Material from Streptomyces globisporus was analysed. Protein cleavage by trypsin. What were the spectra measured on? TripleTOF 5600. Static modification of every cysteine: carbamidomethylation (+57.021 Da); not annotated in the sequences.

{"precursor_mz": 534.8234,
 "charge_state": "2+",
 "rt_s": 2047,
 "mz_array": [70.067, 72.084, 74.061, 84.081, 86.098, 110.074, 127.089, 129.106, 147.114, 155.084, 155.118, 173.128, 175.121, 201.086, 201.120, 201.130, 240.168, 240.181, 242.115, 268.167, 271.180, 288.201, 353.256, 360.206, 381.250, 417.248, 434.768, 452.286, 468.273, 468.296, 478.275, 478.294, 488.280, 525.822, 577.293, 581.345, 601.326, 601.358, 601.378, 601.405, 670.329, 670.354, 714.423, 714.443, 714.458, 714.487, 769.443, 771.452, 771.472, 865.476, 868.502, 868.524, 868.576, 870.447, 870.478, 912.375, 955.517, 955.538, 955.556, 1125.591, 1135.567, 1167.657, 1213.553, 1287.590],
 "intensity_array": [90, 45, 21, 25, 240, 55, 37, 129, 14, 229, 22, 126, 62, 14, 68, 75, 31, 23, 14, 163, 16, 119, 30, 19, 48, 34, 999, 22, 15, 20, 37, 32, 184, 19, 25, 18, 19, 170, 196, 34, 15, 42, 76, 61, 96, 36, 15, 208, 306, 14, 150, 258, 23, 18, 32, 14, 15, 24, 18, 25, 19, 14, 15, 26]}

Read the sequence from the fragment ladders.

The neutral mass of the precursor (m/z 534.8234, 2+) is 1067.632 Da.

Series: y; read from: C-terminus; start: water plus a proton (19.018):
y1 175.121: +156.103 = R
y2 288.201: +113.080 = L/I
y3 417.248: +129.047 = E
y4 488.280: +71.032 = A
y5 601.358: +113.078 = L/I
y6 714.458: +113.100 = L/I
y7 771.472: +57.014 = G
y8 868.524: +97.052 = P
y9 955.556: +87.032 = S
From the last y ion to the intact peptide (MH+): 113.08 = L/I

The b series is read from the N-terminus and starts from a proton (1.007):
b2 201.120: +200.113 = a mass that would fit L/I + S, or T + V
b 468.273: +267.153 = a gap of unknown composition

Peptide match LSPGLLAELR; calc. mass 1067.634 Da. The ladders do not distinguish L from I.

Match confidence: almost certain, 99%
Labelled peaks:
- y1, 175.121
- y2, 288.201
- y3, 417.248
- y4, 488.280
- y5, 601.358
- y6, 714.458
- y7, 771.472
- y8, 868.524
- y8^2, 434.768
- y9, 955.556
- y9^2, 478.275
- b2, 201.120
- b5, 468.273
- y2-NH3, 271.180
- a2, 173.128
- precursor-H2O^2, 525.822
- internal AE, 201.086
- internal SPG, 242.115
- internal PGL, 268.167
- internal PGLL, 381.250
- internal PGLLA, 452.286
- immonium P, 70.067
- immonium L/I, 86.098